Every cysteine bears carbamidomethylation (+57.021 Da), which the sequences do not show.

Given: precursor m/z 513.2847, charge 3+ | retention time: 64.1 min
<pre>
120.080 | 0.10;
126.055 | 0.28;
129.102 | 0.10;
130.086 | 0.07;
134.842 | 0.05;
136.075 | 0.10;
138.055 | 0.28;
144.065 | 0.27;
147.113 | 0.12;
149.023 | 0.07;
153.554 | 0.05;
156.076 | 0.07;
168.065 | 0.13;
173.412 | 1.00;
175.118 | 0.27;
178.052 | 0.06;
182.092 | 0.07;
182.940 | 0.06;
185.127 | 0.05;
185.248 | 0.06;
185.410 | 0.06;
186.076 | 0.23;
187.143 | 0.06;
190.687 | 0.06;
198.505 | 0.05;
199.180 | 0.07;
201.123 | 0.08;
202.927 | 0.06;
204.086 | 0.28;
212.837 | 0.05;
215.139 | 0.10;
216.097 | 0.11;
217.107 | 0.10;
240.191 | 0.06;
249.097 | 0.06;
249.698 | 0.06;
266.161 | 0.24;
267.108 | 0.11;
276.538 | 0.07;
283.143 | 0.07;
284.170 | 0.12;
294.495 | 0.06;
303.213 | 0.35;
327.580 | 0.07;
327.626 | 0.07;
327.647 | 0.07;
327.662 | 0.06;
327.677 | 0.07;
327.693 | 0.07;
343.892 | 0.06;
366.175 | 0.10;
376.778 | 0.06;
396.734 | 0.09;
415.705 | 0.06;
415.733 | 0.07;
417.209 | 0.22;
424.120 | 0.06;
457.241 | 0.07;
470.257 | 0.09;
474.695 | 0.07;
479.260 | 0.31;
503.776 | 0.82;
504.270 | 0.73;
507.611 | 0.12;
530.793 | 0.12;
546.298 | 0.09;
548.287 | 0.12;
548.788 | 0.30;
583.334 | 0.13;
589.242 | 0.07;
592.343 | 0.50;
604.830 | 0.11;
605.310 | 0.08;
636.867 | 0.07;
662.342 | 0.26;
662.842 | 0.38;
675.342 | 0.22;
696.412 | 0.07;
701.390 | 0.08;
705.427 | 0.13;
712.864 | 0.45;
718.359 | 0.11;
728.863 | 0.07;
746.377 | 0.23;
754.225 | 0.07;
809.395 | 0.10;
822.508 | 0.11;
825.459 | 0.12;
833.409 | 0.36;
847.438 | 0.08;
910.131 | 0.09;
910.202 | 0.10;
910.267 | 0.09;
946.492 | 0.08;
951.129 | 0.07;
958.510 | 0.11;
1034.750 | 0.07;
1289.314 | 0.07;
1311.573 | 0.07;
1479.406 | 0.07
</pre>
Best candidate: HEVLLISAEQDKR (confidence 99%)
Calculated mass: 1536.8260 Da
Bond coverage: 10 of 12
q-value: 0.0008
Source protein: Vigilin (HDLBP, Q00341)
Residues: 210-222
Protein's organism: Homo sapiens
Order not fixed by the main ion series: H1-E2, Q10-D11
Fragment matches: 175.118 [y1] | 249.097 [b2-H2O] | 267.108 [b2] | 303.213 [y2] | 366.175 [b3] | 396.734 [b7++] | 417.209 [y7++] | 479.260 [b4] | 507.611 [precursor-NH3+++] | 546.298 [y4] | 592.343 [b5] | 675.342 [y5] | 705.427 [b6] | 746.377 [y6] | 833.409 [y7] | 946.492 [y8]

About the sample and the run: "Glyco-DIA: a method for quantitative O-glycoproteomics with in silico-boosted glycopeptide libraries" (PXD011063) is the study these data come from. Source organism: Homo sapiens. Conditions of this sample: material: cells; extract: tryptic digest, VVA lectin enrichment (Tn glycopeptides). Enzyme: trypsin. Data were collected with HCD fragmentation on Orbitrap Fusion.